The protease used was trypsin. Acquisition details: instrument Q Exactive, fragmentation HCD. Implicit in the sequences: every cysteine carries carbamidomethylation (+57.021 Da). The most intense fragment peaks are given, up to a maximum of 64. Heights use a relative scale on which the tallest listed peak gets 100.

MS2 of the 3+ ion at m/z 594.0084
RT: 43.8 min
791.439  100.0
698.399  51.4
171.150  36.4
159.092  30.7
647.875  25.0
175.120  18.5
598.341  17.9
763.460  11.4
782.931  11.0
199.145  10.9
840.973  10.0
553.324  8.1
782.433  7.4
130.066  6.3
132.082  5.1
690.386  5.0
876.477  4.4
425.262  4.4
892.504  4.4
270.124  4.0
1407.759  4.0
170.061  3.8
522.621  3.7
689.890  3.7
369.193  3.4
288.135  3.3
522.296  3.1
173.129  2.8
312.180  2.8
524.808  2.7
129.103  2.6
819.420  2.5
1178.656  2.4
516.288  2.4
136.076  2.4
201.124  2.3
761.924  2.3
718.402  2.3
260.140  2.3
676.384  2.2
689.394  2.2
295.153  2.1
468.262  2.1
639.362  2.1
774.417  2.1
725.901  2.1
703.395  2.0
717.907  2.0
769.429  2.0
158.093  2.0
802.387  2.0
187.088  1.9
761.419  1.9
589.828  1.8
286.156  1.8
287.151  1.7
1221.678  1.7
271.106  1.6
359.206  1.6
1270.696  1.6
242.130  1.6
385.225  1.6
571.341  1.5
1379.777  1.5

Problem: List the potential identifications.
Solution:
1. VVWTVFREPIQLHR - 99%

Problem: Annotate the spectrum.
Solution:
791.439 y12 2+
698.399 y11 2+
171.150 a2
159.092 imm. W
647.875 y10 2+
175.120 y1
598.341 y9 2+
763.460 y6
782.931 y12-NH3 2+
199.145 b2
840.973 y13 2+
553.324 y4
782.433 y12-H2O 2+
690.386 y11-NH3 2+ M+1
425.262 y3
892.504 y7
270.124 int WT-H2O
689.890 y11-NH3 2+
288.135 int WT
173.129 int TV-CO
312.180 y2
524.808 y8 2+
1178.656 y9-NH3
516.288 y8-NH3 2+
201.124 int TV
260.140 int WT-CO
689.394 y11-H2O 2+
295.153 y2-NH3
468.262 b4-H2O
639.362 y10-NH3 2+
158.093 y1-NH3
589.828 y9-NH3 2+
286.156 int VW
385.225 b3

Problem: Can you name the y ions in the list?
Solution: y1, y2, y3, y4, y6, y7, y8, y9, y10, y11, y12 and y13.

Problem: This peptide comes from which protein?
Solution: Carbonic anhydrase 4 (CA4, P22748), residues 233 to 246.

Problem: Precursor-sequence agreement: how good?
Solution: The computed m/z is 594.0054; the error is therefore +5.0 ppm.